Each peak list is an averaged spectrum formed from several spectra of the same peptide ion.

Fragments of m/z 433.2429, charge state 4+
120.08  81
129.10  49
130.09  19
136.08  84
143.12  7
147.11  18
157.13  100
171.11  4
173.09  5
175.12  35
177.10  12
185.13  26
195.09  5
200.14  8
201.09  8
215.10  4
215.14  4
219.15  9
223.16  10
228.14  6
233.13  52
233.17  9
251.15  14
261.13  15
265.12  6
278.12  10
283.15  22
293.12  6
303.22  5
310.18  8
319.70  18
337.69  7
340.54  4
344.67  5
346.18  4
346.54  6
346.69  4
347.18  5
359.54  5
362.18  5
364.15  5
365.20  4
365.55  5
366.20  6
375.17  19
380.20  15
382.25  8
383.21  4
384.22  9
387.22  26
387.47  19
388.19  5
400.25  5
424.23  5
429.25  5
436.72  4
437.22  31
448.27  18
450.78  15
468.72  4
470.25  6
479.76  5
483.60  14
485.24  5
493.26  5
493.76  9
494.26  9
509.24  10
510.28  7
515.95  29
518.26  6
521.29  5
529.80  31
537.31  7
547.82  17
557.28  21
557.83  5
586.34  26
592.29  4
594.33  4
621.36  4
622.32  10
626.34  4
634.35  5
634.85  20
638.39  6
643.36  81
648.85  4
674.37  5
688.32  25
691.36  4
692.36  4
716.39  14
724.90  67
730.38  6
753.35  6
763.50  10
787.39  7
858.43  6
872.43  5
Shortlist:
  ALPYNLYKEHGIRR: 0.99
Formula: C79H124N24O20
Calculated monoisotopic mass: 1728.9424 Da
Bond coverage: 9 of 13
Protein match: Acetate kinase (ackA, P0A6A3)
Residues: 165-178
What each peak is:
157.13 → a2+
136.08 → Y immonium
643.36 → y10++
724.90 → y11++
233.13 → internal-PY-CO
175.12 → y1+
529.80 → y8++
437.22 → internal-EHGI
515.95 → y12+++
586.34 → y9++
185.13 → b2+
387.22 → y12++++
634.85 → y10-NH3++
387.47 → y12++++ 13C
375.17 → internal-PYN
448.27 → y7++
319.70 → y5++
261.13 → internal-PY
716.39 → y11-NH3++
483.60 → y11+++
278.12 → internal-YN
384.22 → y6++
200.14 → internal-NL-CO
143.12 → internal-GI-CO
638.39 → y5+
228.14 → internal-NL
521.29 → y8-NH3++
195.09 → internal-HG
429.25 → y10+++
621.36 → y5-NH3+
171.11 → internal-GI

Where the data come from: The sample originates from Escherichia coli. Fragmentation used: HCD.